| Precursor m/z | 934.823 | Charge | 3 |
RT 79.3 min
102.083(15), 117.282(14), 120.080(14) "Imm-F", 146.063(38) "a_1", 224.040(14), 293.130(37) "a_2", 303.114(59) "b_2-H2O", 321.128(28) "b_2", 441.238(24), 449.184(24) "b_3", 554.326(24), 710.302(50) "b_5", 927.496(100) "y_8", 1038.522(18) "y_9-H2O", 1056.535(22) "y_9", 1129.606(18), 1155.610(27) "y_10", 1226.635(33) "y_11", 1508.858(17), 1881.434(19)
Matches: {"(+42.01)-MFQNFPTELLLSLAVEPLTANFHK": 0.40, "none of these": 0.60}

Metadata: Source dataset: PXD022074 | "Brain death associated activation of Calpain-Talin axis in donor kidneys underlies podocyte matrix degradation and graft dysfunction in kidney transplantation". organism=Homo sapiens. The proteins underwent trypsin digestion. Data acquired on Q Exactive HF.